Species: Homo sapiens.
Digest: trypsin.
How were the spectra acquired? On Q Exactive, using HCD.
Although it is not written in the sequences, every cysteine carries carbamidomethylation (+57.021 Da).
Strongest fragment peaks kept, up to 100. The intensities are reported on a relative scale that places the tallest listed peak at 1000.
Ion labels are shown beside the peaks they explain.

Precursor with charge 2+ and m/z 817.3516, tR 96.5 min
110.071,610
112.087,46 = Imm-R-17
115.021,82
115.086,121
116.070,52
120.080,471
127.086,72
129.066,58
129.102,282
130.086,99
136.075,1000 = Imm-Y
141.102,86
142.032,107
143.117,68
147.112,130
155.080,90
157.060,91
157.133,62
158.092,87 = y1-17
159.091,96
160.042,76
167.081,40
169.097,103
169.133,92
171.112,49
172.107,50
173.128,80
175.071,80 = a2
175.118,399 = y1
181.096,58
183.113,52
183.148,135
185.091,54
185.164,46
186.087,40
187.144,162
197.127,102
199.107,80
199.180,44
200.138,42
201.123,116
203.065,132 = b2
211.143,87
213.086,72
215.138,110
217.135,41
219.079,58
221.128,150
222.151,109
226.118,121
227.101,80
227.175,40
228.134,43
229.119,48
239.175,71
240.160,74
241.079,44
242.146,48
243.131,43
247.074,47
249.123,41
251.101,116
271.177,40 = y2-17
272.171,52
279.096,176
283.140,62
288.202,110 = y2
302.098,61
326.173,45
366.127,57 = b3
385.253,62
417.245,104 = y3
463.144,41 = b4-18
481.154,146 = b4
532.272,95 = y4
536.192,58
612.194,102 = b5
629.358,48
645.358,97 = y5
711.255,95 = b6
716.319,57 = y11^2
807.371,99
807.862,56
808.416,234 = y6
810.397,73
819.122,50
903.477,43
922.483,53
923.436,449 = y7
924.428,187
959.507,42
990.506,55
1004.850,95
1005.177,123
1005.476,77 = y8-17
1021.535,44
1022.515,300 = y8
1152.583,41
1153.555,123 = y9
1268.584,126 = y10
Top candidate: SDYDMVDYLN(deam)ELR
Certainty: 0.99
Mods: deamidation on N10
Monoisotopic mass: 1632.6978 Da
Error: -5.6 ppm
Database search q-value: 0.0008
Measured neutral mass: 1632.689 Da
Stretches of unproven order: S1-D2